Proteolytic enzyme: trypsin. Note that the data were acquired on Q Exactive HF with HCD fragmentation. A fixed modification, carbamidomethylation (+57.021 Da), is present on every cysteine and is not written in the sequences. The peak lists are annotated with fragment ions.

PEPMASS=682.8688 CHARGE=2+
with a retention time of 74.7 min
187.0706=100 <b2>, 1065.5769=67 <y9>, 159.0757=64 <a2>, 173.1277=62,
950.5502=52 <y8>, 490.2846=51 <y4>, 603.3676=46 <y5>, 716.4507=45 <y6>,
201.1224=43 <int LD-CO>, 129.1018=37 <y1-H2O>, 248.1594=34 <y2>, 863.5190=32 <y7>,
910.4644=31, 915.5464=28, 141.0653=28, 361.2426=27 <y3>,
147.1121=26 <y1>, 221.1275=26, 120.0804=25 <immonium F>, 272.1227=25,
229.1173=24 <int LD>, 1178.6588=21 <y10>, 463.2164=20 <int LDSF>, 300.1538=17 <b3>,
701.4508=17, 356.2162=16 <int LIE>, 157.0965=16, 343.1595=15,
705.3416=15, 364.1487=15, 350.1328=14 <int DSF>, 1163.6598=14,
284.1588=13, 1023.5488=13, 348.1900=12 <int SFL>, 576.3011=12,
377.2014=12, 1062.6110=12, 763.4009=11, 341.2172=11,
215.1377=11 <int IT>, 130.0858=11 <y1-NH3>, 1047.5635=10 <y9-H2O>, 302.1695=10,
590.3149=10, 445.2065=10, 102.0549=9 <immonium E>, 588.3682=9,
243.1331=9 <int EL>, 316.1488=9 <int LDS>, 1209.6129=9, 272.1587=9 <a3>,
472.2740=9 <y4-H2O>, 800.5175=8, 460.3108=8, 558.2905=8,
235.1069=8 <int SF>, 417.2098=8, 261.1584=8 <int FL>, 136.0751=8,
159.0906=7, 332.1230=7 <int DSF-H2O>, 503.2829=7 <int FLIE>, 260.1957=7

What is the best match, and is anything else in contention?
GELDSFLIEITK (99%)

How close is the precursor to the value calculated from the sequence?
Calculation gives m/z 682.8690, hence an error of -0.3 ppm.